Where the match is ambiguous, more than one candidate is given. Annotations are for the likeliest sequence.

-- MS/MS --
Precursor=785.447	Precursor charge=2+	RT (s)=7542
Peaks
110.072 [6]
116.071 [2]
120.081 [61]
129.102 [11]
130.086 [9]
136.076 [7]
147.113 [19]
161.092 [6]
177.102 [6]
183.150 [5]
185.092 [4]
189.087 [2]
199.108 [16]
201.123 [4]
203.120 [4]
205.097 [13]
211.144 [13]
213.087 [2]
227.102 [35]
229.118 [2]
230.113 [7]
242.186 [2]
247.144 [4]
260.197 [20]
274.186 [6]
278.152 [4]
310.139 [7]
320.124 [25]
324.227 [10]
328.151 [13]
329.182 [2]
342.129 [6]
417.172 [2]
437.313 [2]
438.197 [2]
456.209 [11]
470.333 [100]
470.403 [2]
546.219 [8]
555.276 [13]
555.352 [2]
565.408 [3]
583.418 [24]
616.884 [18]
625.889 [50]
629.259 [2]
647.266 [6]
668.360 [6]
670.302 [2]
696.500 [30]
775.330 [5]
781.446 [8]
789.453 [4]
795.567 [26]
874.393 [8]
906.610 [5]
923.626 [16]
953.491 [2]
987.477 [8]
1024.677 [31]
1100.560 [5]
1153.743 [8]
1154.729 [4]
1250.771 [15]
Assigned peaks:
120.081  Imm-F
129.102  y1-H2O
130.086  y1-NH3
147.113  y1
177.102  a2
183.150  int LP-CO
185.092  int DP-CO
199.108  int PE-CO
205.097  b2
211.144  int LP
213.087  int DP
227.102  int PE
230.113  int TQ
242.186  y2-H2O
260.197  y2
310.139  int PET-H2O
320.124  b3
324.227  int LLP
328.151  int PET
329.182  int TQV
342.129  int DPE
417.172  b4
437.313  int LLPL
456.209  int PETQ
470.333  y4
546.219  b5
555.276  int PETQV
583.418  y5
616.884  y11-H2O 2+
625.889  y11 2+
629.259  b6-H2O
647.266  b6
668.360  int PETQVL
696.500  y6
775.330  b7
795.567  y7
874.393  b8
906.610  y8-NH3
923.626  y8
987.477  b9
1024.677  y9
1100.560  b10
1250.771  y11
Best candidate: FGDPETQVLLPLLK (99%)
PTMs: none
Matched intensity: 89%
Backbone bonds with an ion: 11 of 13
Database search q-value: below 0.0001
Source protein: Trifunctional purine biosynthetic protein adenosine-3 (NEMVEDRAFT_v1g114087, A7SD96)
Location: 295-308
Measured neutral mass: 1568.879 Da

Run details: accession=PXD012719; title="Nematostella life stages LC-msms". Source species: Nematostella vectensis. Protein cleavage by trypsin. Mass spectrometer Q Exactive, fragmentation HCD.